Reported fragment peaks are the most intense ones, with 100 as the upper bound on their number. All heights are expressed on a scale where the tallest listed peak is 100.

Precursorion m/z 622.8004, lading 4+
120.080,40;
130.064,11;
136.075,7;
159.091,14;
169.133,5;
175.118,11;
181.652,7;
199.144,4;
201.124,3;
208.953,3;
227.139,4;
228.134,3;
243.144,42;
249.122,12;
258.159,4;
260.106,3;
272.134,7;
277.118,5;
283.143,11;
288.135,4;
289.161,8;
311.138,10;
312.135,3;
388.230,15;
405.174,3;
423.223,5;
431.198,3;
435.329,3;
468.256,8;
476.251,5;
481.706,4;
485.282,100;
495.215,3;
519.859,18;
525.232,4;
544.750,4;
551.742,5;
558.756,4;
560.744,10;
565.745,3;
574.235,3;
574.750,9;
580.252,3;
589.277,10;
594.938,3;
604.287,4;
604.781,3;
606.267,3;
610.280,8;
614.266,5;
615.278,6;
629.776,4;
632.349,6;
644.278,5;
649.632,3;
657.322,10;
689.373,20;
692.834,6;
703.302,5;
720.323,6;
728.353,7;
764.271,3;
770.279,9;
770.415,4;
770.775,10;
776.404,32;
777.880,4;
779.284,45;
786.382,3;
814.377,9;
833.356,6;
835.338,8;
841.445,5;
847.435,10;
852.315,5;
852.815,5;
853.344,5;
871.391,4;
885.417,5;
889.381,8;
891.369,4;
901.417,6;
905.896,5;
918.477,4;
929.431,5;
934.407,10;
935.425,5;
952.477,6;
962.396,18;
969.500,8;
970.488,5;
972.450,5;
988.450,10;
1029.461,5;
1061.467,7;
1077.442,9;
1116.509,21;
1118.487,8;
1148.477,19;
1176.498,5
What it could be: not identified
Neutral mass: 2487.172 Da

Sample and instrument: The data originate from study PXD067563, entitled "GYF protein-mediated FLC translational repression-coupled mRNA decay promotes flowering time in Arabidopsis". The sample under study is from Arabidopsis thaliana. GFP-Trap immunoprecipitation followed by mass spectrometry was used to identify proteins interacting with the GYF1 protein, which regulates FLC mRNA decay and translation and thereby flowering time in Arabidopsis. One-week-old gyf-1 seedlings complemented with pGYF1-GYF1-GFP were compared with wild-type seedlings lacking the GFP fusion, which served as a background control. Sample details: material: seedlings; time: 1 week old; genotype: gyf-1 complemented with pGYF1-GYF1-GFP; treatment: GFP-Trap pull-down; extract: GFP-Trap immunoprecipitate, on-bead digest. Peptides were generated by digestion with trypsin. Data were collected with HCD fragmentation on Orbitrap Eclipse.